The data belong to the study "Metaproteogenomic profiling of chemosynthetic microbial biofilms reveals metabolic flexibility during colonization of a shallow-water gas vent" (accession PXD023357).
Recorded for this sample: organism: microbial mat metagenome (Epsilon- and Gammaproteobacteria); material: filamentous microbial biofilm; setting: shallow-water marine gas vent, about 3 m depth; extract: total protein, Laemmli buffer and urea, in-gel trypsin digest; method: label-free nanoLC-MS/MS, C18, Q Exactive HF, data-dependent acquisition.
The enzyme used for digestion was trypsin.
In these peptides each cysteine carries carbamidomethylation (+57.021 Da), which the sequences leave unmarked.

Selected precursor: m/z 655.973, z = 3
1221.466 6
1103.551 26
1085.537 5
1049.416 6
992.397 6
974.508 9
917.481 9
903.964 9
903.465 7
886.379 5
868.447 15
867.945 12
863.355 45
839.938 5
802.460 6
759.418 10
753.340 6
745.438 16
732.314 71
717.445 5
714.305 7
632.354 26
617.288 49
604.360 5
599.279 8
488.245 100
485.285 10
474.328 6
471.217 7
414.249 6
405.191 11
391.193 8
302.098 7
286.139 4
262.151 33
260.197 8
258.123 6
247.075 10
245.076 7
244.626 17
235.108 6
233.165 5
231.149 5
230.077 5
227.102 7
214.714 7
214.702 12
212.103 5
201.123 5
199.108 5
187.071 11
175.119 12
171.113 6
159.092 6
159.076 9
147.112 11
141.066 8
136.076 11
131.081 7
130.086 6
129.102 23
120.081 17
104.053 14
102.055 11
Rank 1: KVWAFLGDGEMDEPESR
Confidence: high, 99%
Other possibilities: none in contention
Modified residues: none
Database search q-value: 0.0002
Precursor neutral mass: 1964.897 Da
Labelled peaks: 102.055 imm E, 104.053 imm M, 120.081 imm F, 159.076 internal GE-CO, 159.092 imm W, 171.113 internal LG, 175.119 y1, 187.071 internal GE, 199.108 internal EP-CO, 227.102 internal EP, 230.077 internal GDG, 244.626 y4 2+, 245.076 internal DE, 247.075 internal MD, 258.123 internal WA, 262.151 y2, 286.139 internal LGD, 302.098 internal DGE, 391.193 y3, 405.191 internal WAF, 414.249 b3, 471.217 y4-NH3, 485.285 b4, 488.245 y4, 599.279 y5-H2O, 604.360 a5, 617.288 y5, 632.354 b5, 714.305 y6-H2O, 717.445 a6, 732.314 y6, 745.438 b6, 802.460 b7, 863.355 y7, 917.481 b8, 974.508 b9, 992.397 y8, 1049.416 y9, 1085.537 b10-H2O, 1103.551 b10, 1221.466 y11